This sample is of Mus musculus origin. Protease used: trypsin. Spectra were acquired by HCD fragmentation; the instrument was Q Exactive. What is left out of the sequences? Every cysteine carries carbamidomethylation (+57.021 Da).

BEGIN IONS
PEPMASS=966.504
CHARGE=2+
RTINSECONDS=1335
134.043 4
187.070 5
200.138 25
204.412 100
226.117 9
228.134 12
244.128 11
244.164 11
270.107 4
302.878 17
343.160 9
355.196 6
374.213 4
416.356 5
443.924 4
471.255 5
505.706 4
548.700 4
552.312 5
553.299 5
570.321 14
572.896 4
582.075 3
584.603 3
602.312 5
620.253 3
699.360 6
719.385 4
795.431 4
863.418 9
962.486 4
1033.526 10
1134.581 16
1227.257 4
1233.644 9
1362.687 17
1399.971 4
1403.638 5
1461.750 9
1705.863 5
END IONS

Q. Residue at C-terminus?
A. K = lysine.

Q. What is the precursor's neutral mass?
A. 1930.993 Da, from (m/z − 1.00728) × 2.

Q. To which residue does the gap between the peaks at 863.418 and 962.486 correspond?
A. The observed gap, 99.068, agrees with the residue mass of valine (V), 99.068.

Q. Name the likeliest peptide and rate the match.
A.
  NIDKVEVTAVNFTQEPK	99%

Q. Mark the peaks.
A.
| m/z | ion |
|---|---|
| 244.164 | y2 |
| 602.312 | y5 |
| 863.418 | y7 |
| 962.486 | y8 |
| 1033.526 | y9 |
| 1134.581 | y10 |
| 1233.644 | y11 |
| 1362.687 | y12 |
| 1461.750 | y13 |
| 795.431 | y14++ |
| 228.134 | b2 |
| 343.160 | b3 |
| 471.255 | b4 |
| 570.321 | b5 |
| 699.360 | b6 |
| 355.196 | y3-H2O |
| 552.312 | b5-H2O |
| 553.299 | b5-NH3 |
| 200.138 | a2 |
| 244.128 | int DK |

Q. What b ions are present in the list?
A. b2, b3, b4, b5 and b6.

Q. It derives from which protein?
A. Titin (Ttn, A2ASS6), residues 4085 to 4101.

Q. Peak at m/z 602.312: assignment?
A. m/z 602.312 is identified as y5, representing the last 5 residues (TQEPK), charge 1+.